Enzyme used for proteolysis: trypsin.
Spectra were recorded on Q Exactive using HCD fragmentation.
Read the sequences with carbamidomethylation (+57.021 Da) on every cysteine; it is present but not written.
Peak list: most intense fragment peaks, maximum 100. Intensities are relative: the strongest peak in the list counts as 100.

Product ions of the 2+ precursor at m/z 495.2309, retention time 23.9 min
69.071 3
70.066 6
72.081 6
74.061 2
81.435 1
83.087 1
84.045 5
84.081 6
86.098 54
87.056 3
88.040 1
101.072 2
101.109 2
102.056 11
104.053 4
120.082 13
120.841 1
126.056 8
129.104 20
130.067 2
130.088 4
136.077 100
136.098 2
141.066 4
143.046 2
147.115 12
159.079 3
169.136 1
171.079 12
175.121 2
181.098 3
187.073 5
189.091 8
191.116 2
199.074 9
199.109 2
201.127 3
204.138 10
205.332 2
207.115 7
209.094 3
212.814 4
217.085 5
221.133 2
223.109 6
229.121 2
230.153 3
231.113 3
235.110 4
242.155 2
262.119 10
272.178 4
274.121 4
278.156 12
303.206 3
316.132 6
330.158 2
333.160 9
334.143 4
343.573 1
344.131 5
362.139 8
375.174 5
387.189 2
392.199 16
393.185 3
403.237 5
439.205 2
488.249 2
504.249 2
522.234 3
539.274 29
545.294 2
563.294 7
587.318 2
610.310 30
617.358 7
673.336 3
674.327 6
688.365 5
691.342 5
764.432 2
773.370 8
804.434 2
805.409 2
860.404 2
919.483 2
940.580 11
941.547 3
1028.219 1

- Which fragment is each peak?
  imm E-H2O: 84.045
imm K-NH3: 84.081
imm N: 87.056
imm K: 101.109
a(1): 102.056
imm M: 104.053
imm F: 120.082
y(1)-H2O: 129.104
y(1)-NH3: 130.088
imm Y: 136.077
y(1): 147.115
a(2): 189.091
b(2)-H2O: 199.074
internal-YA-CO: 207.115
b(2): 217.085
internal-YA: 235.110
internal-FN: 262.119
y(2): 278.156
internal-AFN: 333.160
b(3)-H2O: 362.139
y(3)-NH3: 375.174
y(6)^2: 387.189
y(3): 392.199
y(4)-NH3: 522.234
y(4): 539.274
y(5): 610.310
y(6): 773.370
y(7): 860.404

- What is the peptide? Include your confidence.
  ESYAFNMK
Match confidence: 99%

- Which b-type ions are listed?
  b2.